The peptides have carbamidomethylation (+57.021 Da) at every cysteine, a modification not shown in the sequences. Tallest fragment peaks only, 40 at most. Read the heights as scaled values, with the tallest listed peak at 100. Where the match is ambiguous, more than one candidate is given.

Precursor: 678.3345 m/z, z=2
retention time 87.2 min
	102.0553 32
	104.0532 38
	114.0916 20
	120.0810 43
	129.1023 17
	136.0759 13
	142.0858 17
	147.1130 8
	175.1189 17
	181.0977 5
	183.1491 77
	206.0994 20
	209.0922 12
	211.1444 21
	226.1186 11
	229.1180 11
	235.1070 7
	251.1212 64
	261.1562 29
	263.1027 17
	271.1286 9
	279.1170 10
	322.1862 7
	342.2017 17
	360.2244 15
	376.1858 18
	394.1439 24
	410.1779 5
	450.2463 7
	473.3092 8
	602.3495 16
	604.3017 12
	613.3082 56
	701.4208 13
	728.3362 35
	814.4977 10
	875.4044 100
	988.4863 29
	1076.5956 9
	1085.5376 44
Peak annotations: y1 (175.1189); y2 (322.1862); y3 (450.2463); y4 (613.3082); y5 (728.3362); y6 (875.4044); y7 (988.4863); y8 (1085.5376); b1 (142.0858); b2 (271.1286); a1 (114.0916); PI-CO internal (183.1491); PI internal (211.1444); FD-CO internal (235.1070); FD internal (263.1027); IFD internal (376.1858); imm. E (102.0553); imm. F (120.0810); imm. Y (136.0759)
ID: [Acetyl]-VEPIFDYQFR - confident
Formula: C65H90N14O18
Mass error: -1.0 ppm
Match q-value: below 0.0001
Source protein: Ras-related protein Rab-39B (DPMN_052612, A0A9D4CLT7)
Residues: 2-11
Organism: Dreissena polymorpha
Precursor neutral mass: 1354.654 Da
Order taken from the database: none
Apparently also in the isolation window: MFDFLVELVNK [z=2] - y1 (147.1130); y2 (261.1562); b2 (279.1170); y3 (360.2244); b3 (394.1439); y4 (473.3092); y5 (602.3495); y6 (701.4208); y7 (814.4977); y9 (1076.5956)

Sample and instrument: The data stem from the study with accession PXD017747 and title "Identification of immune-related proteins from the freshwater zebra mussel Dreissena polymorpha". Sample from Dreissena polymorpha. The sample was digested using trypsin. Tandem mass spectra were obtained on Q Exactive HF.